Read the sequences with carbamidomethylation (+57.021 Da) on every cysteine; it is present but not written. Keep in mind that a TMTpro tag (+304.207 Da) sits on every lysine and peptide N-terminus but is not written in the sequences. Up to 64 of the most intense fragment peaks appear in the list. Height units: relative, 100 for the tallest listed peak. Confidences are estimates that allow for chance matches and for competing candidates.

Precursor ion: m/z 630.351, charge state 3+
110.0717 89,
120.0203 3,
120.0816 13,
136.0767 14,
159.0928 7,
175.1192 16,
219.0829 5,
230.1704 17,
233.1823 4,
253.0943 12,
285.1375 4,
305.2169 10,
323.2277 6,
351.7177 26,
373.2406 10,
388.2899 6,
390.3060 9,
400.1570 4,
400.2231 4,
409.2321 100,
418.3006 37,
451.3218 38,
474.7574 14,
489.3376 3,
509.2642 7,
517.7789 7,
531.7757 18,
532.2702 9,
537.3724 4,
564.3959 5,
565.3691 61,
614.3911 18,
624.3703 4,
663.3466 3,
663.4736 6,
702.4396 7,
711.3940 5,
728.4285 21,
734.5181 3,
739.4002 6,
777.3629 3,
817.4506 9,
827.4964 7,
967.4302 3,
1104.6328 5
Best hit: IFHDMNVNYK (99%)
Molecular formula: C74[13C]14H135N17[15N]4O22S | Cleavages seen: 9 of 9 | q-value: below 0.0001 | Protein match: Glutaredoxin-2, mitochondrial (Glrx2, Q923X4) | Protein positions: 79-88 | Species: Mus musculus | Precursor neutral mass: 1888.031 Da
Labelled peaks: 110.0717 immonium H, 120.0816 immonium F, 136.0767 immonium Y, 253.0943 internal-HD, 285.1375 internal-FH, 305.2169 tag ion, 351.7177 b3^2, 390.3060 a1, 400.2231 b4-18^2, 409.2321 b4^2, 418.3006 b1, 451.3218 y1, 474.7574 b5^2, 531.7757 b6^2, 537.3724 a2, 565.3691 b2, 614.3911 y2, 711.3940 y3-17, 728.4285 y3, 817.4506 b4, 827.4964 y4

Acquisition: Sampled organism(s): Mus musculus. Recorded for this sample: material: medial prefrontal cortex. Digestion of the proteins employed trypsin. Measurements were performed with Orbitrap Fusion Lumos as the instrument.